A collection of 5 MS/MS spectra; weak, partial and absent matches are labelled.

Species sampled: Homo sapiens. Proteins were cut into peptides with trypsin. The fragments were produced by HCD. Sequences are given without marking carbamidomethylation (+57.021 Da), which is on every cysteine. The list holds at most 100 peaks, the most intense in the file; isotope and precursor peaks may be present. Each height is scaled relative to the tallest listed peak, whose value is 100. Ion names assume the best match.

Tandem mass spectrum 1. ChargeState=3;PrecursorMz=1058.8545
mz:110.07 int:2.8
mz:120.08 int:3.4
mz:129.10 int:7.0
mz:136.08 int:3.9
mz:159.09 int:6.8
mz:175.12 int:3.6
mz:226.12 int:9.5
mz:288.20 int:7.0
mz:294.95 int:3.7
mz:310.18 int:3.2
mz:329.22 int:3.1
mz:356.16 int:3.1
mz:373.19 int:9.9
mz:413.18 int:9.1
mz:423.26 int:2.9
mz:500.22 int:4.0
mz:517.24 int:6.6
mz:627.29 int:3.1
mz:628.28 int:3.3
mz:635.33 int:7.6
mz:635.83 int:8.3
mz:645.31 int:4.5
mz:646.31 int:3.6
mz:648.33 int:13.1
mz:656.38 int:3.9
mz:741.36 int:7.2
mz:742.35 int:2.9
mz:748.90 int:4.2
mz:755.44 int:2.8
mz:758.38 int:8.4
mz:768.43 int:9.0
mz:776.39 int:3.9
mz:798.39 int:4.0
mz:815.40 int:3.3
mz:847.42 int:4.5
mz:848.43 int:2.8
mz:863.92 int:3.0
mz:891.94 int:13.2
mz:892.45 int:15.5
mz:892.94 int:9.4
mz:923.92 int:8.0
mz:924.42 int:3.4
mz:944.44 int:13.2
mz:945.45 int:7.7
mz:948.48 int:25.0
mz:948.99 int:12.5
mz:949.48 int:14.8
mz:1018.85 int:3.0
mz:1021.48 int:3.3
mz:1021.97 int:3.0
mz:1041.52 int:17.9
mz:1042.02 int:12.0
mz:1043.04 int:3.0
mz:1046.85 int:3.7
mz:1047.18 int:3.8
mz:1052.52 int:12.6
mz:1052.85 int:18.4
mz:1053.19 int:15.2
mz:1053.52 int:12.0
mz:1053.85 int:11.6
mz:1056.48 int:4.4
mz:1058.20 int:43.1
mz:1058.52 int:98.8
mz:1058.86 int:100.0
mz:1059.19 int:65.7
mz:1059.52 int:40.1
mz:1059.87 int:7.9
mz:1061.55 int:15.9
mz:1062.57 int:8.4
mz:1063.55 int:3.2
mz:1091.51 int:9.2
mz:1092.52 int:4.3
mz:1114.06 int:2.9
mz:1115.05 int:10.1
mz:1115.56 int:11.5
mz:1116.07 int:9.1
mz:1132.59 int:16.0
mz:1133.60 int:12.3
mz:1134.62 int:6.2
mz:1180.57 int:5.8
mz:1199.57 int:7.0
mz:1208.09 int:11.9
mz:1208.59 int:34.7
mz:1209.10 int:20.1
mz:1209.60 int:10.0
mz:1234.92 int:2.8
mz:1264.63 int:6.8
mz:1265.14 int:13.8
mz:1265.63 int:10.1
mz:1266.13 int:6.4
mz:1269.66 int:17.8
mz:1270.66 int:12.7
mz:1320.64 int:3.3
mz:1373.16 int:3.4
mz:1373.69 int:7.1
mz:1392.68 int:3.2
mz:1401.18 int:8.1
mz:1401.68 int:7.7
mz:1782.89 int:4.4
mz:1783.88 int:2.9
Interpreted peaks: 175.12 -> y1 +R, 288.20 -> y2 +L, 648.33 -> y6, 776.39 -> y7 +Q, 847.42 -> y8 +A, 948.48 -> y9 +T, 1061.55 -> y10 +L, 1132.59 -> y11 +A, 1269.66 -> y12 +H, 635.33 -> y12^2, 748.90 -> y14^2 +NI, 1782.89 -> y17 +GND, 891.94 -> y17^2, 1041.52 -> y19^2 +WL, 1115.05 -> y20^2 +F, 1208.09 -> y22^2 +GE, 1264.63 -> y23^2 +L, 1392.68 -> b12, 758.38 -> y7-H2O, 1199.57 -> y22-NH3^2, 742.35 -> b7-H2O, 110.07 -> imm(H), 120.08 -> imm(F), 159.09 -> imm(W), 635.83 -> y12^2+i, 892.45 -> y17^2+i, 949.48 -> y9+i, 1042.02 -> y19^2+i, 1115.56 -> y20^2+i, 1116.07 -> y20^2+2i, 1265.14 -> y23^2+i, 1270.66 -> y12+i, 1783.88 -> y17+i
Rank 1: [Acetyl]-QGFGSQLGEFWLGNDNIHALTAQGSSELR, 0.90
Calculated monoisotopic mass: 3173.5166 Da
Precursor error: +7.9 ppm
Explained intensity: 29%
Organism: Homo sapiens
Precursor neutral mass: 3173.542 Da

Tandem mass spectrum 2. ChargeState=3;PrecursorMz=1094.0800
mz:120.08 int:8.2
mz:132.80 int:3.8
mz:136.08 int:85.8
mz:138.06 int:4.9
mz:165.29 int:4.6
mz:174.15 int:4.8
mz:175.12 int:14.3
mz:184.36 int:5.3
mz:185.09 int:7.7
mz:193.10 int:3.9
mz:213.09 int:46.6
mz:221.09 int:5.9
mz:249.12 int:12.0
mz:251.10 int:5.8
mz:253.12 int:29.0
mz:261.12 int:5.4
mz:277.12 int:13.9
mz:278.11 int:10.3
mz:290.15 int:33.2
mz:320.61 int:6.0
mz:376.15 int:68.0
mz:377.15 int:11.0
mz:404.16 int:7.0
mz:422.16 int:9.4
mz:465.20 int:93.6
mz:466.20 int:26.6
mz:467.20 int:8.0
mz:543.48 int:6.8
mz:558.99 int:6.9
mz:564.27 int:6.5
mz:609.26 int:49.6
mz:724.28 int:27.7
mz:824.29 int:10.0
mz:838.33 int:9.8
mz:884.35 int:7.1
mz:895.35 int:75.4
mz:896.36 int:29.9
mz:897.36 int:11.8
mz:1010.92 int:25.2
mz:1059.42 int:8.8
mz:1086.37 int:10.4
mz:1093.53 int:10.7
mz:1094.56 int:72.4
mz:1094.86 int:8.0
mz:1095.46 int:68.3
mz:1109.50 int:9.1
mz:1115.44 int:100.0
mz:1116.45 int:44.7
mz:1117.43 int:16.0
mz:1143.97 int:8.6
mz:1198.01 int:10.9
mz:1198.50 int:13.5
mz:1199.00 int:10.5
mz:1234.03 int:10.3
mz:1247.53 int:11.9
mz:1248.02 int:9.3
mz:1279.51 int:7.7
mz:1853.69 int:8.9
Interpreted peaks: 175.12 -> y1 +R, 290.15 -> y2 +D, 609.26 -> y5 +GFD, 724.28 -> y6 +D, 838.33 -> y7 +N, 895.35 -> y8 +G, 1115.44 -> y10 +GY, 824.29 -> b9-H2O, 193.10 -> int(GY-CO), 221.09 -> int(GY), 278.11 -> int(YN), 120.08 -> imm(F), 136.08 -> imm(Y), 896.36 -> y8+i, 897.36 -> y8+2i, 1116.45 -> y10+i
Rank 1: GGDGYDGGYGGFDDYGGYNNYGYGNDGFDDR via the M+1 peak, 0.55
Precursor neutral mass: 3279.218 Da (M+1 peak)

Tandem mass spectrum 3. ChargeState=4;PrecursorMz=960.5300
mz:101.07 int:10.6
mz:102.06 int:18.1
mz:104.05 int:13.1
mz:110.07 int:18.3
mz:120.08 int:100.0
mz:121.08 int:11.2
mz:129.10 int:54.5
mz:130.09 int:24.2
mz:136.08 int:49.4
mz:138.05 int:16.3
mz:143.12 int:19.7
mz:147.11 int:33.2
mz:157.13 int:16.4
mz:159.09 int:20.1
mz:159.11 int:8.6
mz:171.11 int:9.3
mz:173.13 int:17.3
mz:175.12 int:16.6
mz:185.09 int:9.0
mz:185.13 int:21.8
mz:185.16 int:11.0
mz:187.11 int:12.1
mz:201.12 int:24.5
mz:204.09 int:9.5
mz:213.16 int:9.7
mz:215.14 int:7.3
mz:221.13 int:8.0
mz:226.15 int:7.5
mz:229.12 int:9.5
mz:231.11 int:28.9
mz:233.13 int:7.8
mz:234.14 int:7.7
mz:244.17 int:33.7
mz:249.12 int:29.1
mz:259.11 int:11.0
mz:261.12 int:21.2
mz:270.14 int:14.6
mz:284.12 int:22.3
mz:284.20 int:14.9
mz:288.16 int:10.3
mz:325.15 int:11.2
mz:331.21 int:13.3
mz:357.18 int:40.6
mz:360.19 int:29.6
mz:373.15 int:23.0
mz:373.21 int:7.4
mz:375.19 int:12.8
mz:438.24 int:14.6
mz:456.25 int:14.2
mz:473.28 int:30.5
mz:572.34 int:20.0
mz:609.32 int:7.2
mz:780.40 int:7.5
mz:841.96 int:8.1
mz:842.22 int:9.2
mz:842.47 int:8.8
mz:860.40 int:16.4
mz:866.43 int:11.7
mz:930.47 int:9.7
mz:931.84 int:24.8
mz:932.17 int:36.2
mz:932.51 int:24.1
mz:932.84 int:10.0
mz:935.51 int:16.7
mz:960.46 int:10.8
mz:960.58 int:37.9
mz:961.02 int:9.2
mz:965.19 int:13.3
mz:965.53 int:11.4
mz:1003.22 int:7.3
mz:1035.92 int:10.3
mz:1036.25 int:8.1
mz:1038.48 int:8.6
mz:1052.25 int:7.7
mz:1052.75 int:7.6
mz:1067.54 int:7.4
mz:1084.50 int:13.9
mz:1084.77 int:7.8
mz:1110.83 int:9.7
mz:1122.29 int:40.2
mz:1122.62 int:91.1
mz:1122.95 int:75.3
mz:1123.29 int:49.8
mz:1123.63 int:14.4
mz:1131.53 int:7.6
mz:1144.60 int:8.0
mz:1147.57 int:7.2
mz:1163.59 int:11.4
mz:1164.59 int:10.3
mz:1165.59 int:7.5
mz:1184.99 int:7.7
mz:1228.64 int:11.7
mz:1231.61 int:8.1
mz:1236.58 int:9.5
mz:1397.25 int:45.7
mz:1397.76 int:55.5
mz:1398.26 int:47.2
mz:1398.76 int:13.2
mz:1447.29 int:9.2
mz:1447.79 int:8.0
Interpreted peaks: 175.12 -> y1 +R, 331.21 -> y3 +GV, 930.47 -> y8, 1067.54 -> y9 +H, 1397.25 -> y25^2, 931.84 -> y25^3, 1122.29 -> y30^3, 288.16 -> b3 +SSL, 375.19 -> b4 +S, 270.14 -> b3-H2O, 357.18 -> b4-H2O, 456.25 -> b5-H2O, 360.19 -> int(VPY), 473.28 -> int(PYVI), 572.34 -> int(PYVIV), 101.07 -> imm(Q), 102.06 -> imm(E), 110.07 -> imm(H), 120.08 -> imm(F), 136.08 -> imm(Y), 121.08 -> imm(F)+i, 932.17 -> y25^3+i, 932.51 -> y25^3+2i, 932.84 -> y25^3+3i, 1122.62 -> y30^3+i, 1122.95 -> y30^3+2i, 1123.29 -> y30^3+3i, 1397.76 -> y25^2+i, 1398.26 -> y25^2+2i, 1398.76 -> y25^2+3i
Rank 1: SSLSVPYVIVPLKTGLQEVEVKAAVYHHFISDGVR via the M+1 peak, 0.90
Calculated monoisotopic mass: 3837.0829 Da
Explained intensity: 49%
Organism: Homo sapiens
Precursor neutral mass: 3838.091 Da (M+1 peak)

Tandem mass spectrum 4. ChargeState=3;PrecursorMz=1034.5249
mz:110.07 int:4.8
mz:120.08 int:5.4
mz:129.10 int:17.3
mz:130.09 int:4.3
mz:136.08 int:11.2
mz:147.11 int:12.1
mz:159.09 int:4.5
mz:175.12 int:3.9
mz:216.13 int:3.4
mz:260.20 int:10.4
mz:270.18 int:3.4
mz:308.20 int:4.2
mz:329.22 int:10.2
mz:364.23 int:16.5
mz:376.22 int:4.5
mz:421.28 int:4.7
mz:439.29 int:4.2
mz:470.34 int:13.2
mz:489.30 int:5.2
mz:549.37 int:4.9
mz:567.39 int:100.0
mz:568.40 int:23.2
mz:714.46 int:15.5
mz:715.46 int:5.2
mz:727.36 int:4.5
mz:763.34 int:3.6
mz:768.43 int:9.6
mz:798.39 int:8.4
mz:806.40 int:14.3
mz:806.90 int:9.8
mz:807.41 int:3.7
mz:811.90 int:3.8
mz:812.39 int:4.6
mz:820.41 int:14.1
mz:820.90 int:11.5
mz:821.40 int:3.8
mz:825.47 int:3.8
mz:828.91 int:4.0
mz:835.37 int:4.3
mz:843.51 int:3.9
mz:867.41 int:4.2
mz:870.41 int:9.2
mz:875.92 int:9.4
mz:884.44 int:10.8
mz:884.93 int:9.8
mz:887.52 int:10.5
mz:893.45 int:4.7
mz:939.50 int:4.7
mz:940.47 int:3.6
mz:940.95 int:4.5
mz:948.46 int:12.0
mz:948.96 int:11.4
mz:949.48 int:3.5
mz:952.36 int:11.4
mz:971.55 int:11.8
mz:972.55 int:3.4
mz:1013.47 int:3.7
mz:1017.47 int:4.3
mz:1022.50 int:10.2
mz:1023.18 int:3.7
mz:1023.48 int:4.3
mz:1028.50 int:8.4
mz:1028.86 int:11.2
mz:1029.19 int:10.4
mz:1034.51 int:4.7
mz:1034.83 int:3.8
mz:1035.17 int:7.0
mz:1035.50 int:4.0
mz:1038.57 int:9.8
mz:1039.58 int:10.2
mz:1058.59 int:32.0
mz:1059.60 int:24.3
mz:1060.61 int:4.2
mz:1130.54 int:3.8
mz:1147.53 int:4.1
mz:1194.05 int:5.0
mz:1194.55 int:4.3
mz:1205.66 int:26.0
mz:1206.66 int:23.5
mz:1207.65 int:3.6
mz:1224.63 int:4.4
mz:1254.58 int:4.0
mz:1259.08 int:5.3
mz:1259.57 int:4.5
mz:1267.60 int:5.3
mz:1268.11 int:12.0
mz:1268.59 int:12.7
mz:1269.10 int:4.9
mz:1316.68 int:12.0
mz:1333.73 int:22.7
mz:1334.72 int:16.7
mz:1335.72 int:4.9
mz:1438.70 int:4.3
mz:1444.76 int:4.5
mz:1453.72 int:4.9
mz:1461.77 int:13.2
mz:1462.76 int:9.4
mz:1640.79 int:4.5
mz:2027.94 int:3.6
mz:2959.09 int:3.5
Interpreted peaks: 147.11 -> y1 +K, 260.20 -> y2 +L, 470.34 -> y4 +PL, 567.39 -> y5 +P, 714.46 -> y6 +F, 971.55 -> y8 +EQ, 1058.59 -> y9 +S, 1205.66 -> y10 +F, 1333.73 -> y11 +Q, 1461.77 -> y12 +Q, 364.23 -> b3 +ILH, 939.50 -> b8, 1038.57 -> b9 +V, 1224.63 -> b11 +GE, 1453.72 -> b13 +DN, 727.36 -> b13^2, 820.41 -> b14^2 +W, 884.44 -> b15^2 +Q, 948.46 -> b16^2 +Q, 1194.05 -> b20^2, 1267.60 -> b21^2 +F, 129.10 -> y1-H2O, 130.09 -> y1-NH3, 825.47 -> y7-NH3, 1316.68 -> y11-NH3, 1444.76 -> y12-NH3, 1023.48 -> y17-NH3^2, 811.90 -> b14-NH3^2, 875.92 -> b15-NH3^2, 1013.47 -> b17-NH3^2, 1259.08 -> b21-NH3^2, 1028.50 -> parent-NH3^3, 308.20 -> int(PPL), 421.28 -> int(PPLL), 110.07 -> imm(H), 120.08 -> imm(F), 159.09 -> imm(W), 715.46 -> y6+i, 948.96 -> b16^2+i, 972.55 -> y8+i, 1039.58 -> b9+i, 1059.60 -> y9+i, 1194.55 -> b20^2+i, 1206.66 -> y10+i, 1268.11 -> b21^2+i, 1462.76 -> y12+i
Rank 1: ILHGFKDQVGEDNWQQFSEQFPPLLK via the M+1 peak, 0.90
Calculated monoisotopic mass: 3099.5454 Da
Explained intensity: 61%
Organism: Homo sapiens
Precursor neutral mass: 3100.553 Da (M+1 peak)

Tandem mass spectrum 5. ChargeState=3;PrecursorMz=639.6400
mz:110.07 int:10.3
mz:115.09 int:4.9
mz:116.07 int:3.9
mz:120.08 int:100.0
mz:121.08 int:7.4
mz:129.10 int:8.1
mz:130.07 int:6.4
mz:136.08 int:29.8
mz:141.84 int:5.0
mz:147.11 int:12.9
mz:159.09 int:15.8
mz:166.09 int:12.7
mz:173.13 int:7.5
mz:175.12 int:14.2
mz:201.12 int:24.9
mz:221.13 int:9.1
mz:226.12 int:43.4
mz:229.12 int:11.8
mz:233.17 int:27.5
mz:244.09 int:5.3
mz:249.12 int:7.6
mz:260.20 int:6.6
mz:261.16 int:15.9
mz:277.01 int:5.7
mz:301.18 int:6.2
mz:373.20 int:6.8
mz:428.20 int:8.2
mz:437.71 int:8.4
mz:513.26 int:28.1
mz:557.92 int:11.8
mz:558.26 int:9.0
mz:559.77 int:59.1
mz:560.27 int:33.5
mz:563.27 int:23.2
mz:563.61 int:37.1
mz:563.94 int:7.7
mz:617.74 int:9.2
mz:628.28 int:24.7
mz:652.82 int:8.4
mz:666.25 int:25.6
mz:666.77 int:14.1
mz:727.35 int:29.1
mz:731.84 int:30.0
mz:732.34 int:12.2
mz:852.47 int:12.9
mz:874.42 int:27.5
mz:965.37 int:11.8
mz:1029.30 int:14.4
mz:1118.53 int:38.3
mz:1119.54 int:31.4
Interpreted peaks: 175.12 -> y1 +R, 513.26 -> y4 +HNS, 628.28 -> y5 +D, 727.35 -> y6 +V, 874.42 -> y7 +F, 437.71 -> y7^2, 1118.53 -> y9 +PF, 559.77 -> y9^2, 652.82 -> y10^2 +W, 731.84 -> y12^2 +TG, 229.12 -> b2 +ID, 201.12 -> a2, 226.12 -> int(PQ), 110.07 -> imm(H), 120.08 -> imm(F), 159.09 -> imm(W), 121.08 -> imm(F)+i, 560.27 -> y9^2+i, 732.34 -> y12^2+i, 1119.54 -> y9+i
Rank 1: IDPQTGWPFFVDHNSR via the M+1 peak, 0.85; alternatively IDPQ[Deamidated]TGWPFFVDHNSR, 0.05
A deamidated peptide is hard to tell from a heavier isotope of the unmodified one.
Calculated monoisotopic mass: 1914.9013 Da
Explained intensity: 60%
Organism: Homo sapiens
Precursor neutral mass: 1915.898 Da (M+1 peak)